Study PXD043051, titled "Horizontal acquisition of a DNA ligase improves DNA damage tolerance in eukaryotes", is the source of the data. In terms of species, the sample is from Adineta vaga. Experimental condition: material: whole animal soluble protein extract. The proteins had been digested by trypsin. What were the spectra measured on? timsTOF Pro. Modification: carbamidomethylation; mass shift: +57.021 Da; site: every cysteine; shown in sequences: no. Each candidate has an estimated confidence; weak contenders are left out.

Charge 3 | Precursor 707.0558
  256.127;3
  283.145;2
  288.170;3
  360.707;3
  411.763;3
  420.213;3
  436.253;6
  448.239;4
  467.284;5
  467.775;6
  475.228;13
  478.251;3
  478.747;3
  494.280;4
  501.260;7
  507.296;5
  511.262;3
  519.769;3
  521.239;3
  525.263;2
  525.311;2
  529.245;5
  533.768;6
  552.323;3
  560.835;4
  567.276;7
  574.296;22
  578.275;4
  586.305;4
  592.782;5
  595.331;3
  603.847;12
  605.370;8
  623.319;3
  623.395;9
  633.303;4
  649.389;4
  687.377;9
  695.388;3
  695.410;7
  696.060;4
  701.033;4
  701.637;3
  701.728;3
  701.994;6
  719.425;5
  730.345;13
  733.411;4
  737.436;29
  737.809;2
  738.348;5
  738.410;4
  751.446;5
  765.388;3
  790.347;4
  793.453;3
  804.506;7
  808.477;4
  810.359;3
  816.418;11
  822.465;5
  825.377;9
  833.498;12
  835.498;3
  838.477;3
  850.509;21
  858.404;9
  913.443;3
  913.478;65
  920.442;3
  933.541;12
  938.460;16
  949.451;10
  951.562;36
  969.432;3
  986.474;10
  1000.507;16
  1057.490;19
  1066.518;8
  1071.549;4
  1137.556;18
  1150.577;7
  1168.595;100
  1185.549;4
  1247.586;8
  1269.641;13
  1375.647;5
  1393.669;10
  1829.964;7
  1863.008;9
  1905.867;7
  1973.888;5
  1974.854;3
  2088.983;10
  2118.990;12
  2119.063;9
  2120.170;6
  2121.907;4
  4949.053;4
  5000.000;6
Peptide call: QKPVAVNITPASPEIVGENR
Conf.: near certain
Modifications: none
Elemental formula: C92H155N27O30
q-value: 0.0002
Fragment ions: {"b7-NH3++": 360.707, "b4-NH3": 436.253, "y8-H2O++": 448.239, "b9-H2O++": 467.284, "b9-NH3++": 467.775, "y4": 475.228, "b5-NH3": 507.296, "y5": 574.296, "b12-NH3++": 595.331, "b12++": 603.847, "b6-H2O": 605.370, "b6": 623.395, "y6": 687.377, "b7-H2O": 719.425, "b7": 737.436, "y7": 816.418, "b8-NH3": 833.498, "b8": 850.509, "y8": 913.478, "b9-H2O": 933.541, "b9": 951.562, "y9": 1000.507, "y10": 1071.549, "y11-H2O": 1150.577, "y11": 1168.595, "y12": 1269.641, "y18": 1863.008}